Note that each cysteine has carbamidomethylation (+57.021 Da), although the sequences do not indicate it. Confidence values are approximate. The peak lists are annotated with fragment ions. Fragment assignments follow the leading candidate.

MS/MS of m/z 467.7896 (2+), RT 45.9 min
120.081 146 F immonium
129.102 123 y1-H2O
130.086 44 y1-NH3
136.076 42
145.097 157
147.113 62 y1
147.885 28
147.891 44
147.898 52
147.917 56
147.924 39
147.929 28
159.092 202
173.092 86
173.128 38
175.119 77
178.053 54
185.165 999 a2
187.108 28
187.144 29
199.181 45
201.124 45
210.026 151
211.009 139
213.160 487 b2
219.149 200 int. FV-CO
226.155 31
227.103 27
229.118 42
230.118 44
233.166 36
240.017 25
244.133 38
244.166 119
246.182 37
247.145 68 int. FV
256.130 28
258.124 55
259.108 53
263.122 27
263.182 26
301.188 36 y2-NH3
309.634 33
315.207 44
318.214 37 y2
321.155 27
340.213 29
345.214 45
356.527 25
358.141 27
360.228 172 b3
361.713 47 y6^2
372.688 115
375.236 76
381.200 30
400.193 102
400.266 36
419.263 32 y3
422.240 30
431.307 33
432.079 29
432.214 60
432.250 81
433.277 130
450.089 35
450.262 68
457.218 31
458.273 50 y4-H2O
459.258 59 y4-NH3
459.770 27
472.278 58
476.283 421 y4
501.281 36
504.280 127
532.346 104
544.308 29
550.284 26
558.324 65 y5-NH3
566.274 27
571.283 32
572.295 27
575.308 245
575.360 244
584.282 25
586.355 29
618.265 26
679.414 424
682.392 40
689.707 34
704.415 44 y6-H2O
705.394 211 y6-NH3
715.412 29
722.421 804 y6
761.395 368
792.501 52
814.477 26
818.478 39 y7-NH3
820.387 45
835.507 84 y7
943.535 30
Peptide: VLFVGTK(+43.01)K, probability 0.90
PTMs: carbamylation on K7; Chemical formula: C44H75N11O11; Precursor mass error: -0.1 ppm; Matched intensity: 45%; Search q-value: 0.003; Organism: Dehalococcoides mccartyi

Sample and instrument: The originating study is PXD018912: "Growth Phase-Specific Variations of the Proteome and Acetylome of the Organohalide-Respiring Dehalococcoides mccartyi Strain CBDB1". The biological material was derived from Dehalococcoides mccartyi CBDB1. The study examines how the proteome and the lysine acetylome of the organohalide-respiring bacterium Dehalococcoides mccartyi strain CBDB1 change across growth phases when it grows on 1,2,3-trichlorobenzene. Triplicate cultures were harvested in exponential and stationary phase. A second experiment also covered the inoculum and a control culture without electron acceptor, alongside transcript quantification of reductive dehalogenase genes. Sample conditions: strain: CBDB1; material: cells; medium: carbonate-buffered synthetic medium with acetate, hydrogen and 1,2,3-trichlorobenzene. Digested with trypsin.